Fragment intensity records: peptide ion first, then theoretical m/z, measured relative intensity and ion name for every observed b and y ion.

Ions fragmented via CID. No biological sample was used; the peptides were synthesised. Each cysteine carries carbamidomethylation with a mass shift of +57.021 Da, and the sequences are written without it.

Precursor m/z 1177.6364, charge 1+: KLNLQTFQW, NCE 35
356.229 : 27 (b3)
469.313 : 79 (b4)
480.224 : 7 (y3)
581.272 : 58 (y4)
597.372 : 157 (b5)
698.420 : 175 (b6)
709.330 : 73 (y5)
822.414 : 50 (y6)
845.488 : 541 (b7)
936.457 : 16 (y7)
973.547 : 999 (b8)
1049.542 : 29 (y8)

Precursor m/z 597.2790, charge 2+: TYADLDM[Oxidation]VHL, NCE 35
265.118 : 296 (b2)
269.161 : 48 (y2)
336.155 : 98 (b3)
368.229 : 34 (y3)
372.191 : 8 (y6^2)
429.705 : 4 (y7^2)
451.182 : 84 (b4)
465.223 : 46 (y8^2)
515.265 : 72 (y4)
531.732 : 78 (b9^2)
546.755 : 123 (y9^2)
564.266 : 95 (b5)
630.292 : 292 (y5)
679.293 : 43 (b6)
743.376 : 160 (y6)
826.329 : 18 (b7)
858.403 : 314 (y7)
925.397 : 41 (b8)
929.440 : 999 (y8)
1062.456 : 6 (b9)
1092.503 : 5 (y9)

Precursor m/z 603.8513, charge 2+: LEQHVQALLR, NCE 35
175.119 : 75 (y1)
243.134 : 82 (b2)
288.203 : 172 (y2)
304.164 : 3 (b5^2)
350.229 : 7 (y6^2)
368.193 : 1 (b6^2)
371.193 : 99 (b3)
401.287 : 173 (y3)
418.759 : 362 (y7^2)
460.253 : 30 (b8^2)
472.324 : 400 (y4)
482.788 : 504 (y8^2)
508.251 : 325 (b4)
516.795 : 904 (b9^2)
547.309 : 224 (y9^2)
600.383 : 30 (y5)
607.320 : 15 (b5)
699.451 : 999 (y6)
735.378 : 176 (b6)
806.416 : 114 (b7)
836.510 : 903 (y7)
919.500 : 142 (b8)
964.569 : 283 (y8)
1032.584 : 283 (b9)
1093.611 : 12 (y9)

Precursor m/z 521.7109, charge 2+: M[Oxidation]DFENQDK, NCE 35
147.113 : 9 (y1)
262.140 : 103 (y2)
263.070 : 217 (b2)
390.198 : 137 (y3)
390.680 : 137 (y6^2)
410.138 : 188 (b3)
504.241 : 999 (y4)
539.181 : 152 (b4)
633.284 : 317 (y5)
653.224 : 26 (b5)
780.352 : 380 (y6)
781.282 : 206 (b6)
895.379 : 121 (y7)
896.309 : 165 (b7)

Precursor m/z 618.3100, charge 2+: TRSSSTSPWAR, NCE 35
175.119 : 54 (y1)
246.156 : 35 (y2)
258.156 : 166 (b2)
260.130 : 5 (b5^2)
308.664 : 10 (y5^2)
345.188 : 56 (b3)
354.170 : 7 (b7^2)
359.188 : 7 (y6^2)
402.696 : 21 (b8^2)
402.704 : 21 (y7^2)
432.220 : 65 (b4)
432.235 : 65 (y3)
446.220 : 4 (y8^2)
489.736 : 10 (y9^2)
495.736 : 48 (b9^2)
519.252 : 44 (b5)
529.288 : 340 (y4)
531.254 : 83 (b10^2)
567.786 : 154 (y10^2)
620.300 : 4 (b6)
707.332 : 397 (b7)
717.368 : 192 (y6)
804.385 : 214 (b8)
804.400 : 214 (y7)
891.432 : 300 (y8)
978.464 : 999 (y9)
990.464 : 264 (b9)
1061.501 : 425 (b10)

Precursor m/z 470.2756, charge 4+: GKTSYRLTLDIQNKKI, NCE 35
132.102 : 1 (y1)
144.089 : 1 (b3^2)
168.116 : 5 (y4^3)
186.124 : 116 (b2)
248.497 : 1 (y6^3)
251.671 : 7 (y4^2)
260.197 : 24 (y2)
269.137 : 20 (b5^2)
269.489 : 20 (b7^3)
287.171 : 11 (b3)
303.171 : 3 (b8^3)
315.700 : 37 (y5^2)
324.534 : 4 (y8^3)
340.866 : 7 (b9^3)
347.188 : 10 (b6^2)
358.217 : 6 (y9^3)
372.242 : 999 (y6^2)
374.203 : 9 (b4)
379.208 : 6 (b10^3)
388.292 : 11 (y3)
395.912 : 15 (y10^3)
416.903 : 23 (b11^3)
429.756 : 24 (y7^2)
447.945 : 26 (y11^3)
454.253 : 103 (b8^2)
459.589 : 62 (b12^3)
486.298 : 15 (y8^2)
497.604 : 10 (b13^3)
502.300 : 107 (y12^3)
502.335 : 107 (y4)
510.795 : 30 (b9^2)
536.822 : 26 (y9^2)
537.267 : 26 (b5)
540.302 : 27 (b14^3)
564.993 : 27 (y14^3)
568.309 : 452 (b10^2)
583.000 : 538 (b15^3)
593.364 : 29 (y10^2)
607.691 : 19 (y15^3)
624.851 : 61 (b11^2)
630.393 : 76 (y5)
671.414 : 4 (y11^2)
688.880 : 12 (b12^2)
693.368 : 8 (b6)
743.477 : 9 (y6)
745.902 : 14 (b13^2)
752.946 : 10 (y12^2)
796.462 : 14 (y13^2)
806.452 : 5 (b7)
809.949 : 14 (b14^2)
846.986 : 1 (y14^2)
858.504 : 9 (y7)
907.500 : 2 (b8)
971.588 : 2 (y8)
1020.584 : 1 (b9)
1072.636 : 1 (y9)
1135.611 : 2 (b10)
1248.695 : 1 (b11)
1376.753 : 1 (b12)

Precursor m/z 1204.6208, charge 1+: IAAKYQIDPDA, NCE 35
384.261 : 10 (b4)
417.162 : 7 (y4)
530.246 : 6 (y5)
547.324 : 52 (b5)
658.304 : 19 (y6)
675.382 : 85 (b6)
788.466 : 207 (b7)
821.368 : 26 (y7)
903.493 : 999 (b8)
949.463 : 42 (y8)
1000.546 : 9 (b9)
1020.500 : 61 (y9)
1091.537 : 11 (y10)
1115.573 : 215 (b10)

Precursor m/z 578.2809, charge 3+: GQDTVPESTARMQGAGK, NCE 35
186.087 : 54 (b2)
204.134 : 6 (y2)
275.171 : 21 (y3)
296.150 : 3 (y6^2)
301.114 : 49 (b3)
332.193 : 4 (y4)
374.200 : 21 (y7^2)
402.162 : 35 (b4)
409.719 : 12 (y8^2)
460.243 : 26 (y9^2)
460.251 : 26 (y5)
501.230 : 168 (b5)
503.759 : 42 (y10^2)
568.280 : 65 (y11^2)
571.775 : 196 (b11^2)
591.292 : 10 (y6)
598.283 : 14 (b6)
616.806 : 999 (y12^2)
637.296 : 37 (b12^2)
666.340 : 185 (y13^2)
701.325 : 29 (b13^2)
716.864 : 185 (y14^2)
727.326 : 19 (b7)
729.836 : 37 (b14^2)
747.393 : 27 (y7)
765.354 : 145 (b15^2)
774.378 : 992 (y15^2)
793.865 : 35 (b16^2)
814.358 : 7 (b8)
818.430 : 27 (y8)
838.407 : 6 (y16^2)
915.405 : 4 (b9)
919.478 : 2 (y9)
986.443 : 16 (b10)
1006.510 : 5 (y10)
1232.605 : 2 (y12)

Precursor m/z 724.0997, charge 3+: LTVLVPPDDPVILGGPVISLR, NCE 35
215.139 : 14 (b2)
288.203 : 109 (y2)
294.197 : 16 (y5^2)
314.207 : 54 (b3)
342.724 : 85 (y6^2)
371.235 : 48 (y7^2)
375.235 : 76 (y3)
427.292 : 118 (b4)
456.287 : 101 (y9^2)
488.319 : 86 (y4)
512.829 : 115 (y10^2)
526.360 : 540 (b5)
562.364 : 105 (y11^2)
587.388 : 106 (y5)
623.413 : 176 (b6)
668.403 : 170 (y13^2)
684.440 : 300 (y6)
741.462 : 328 (y7)
774.443 : 169 (y15^2)
798.483 : 769 (y8)
822.970 : 999 (y16^2)
835.492 : 69 (b8)
872.504 : 211 (y17^2)
911.567 : 198 (y9)
929.046 : 349 (y18^2)
950.519 : 104 (b9)
978.580 : 865 (y19^2)
1024.651 : 47 (y10)
1029.104 : 278 (y20^2)
1047.572 : 59 (b10)
1123.720 : 13 (y11)
1146.641 : 85 (b11)
1220.772 : 44 (y12)
1259.725 : 111 (b12)
1335.799 : 3 (y13)
1372.809 : 4 (b13)
1486.852 : 18 (b15)
1547.879 : 9 (y15)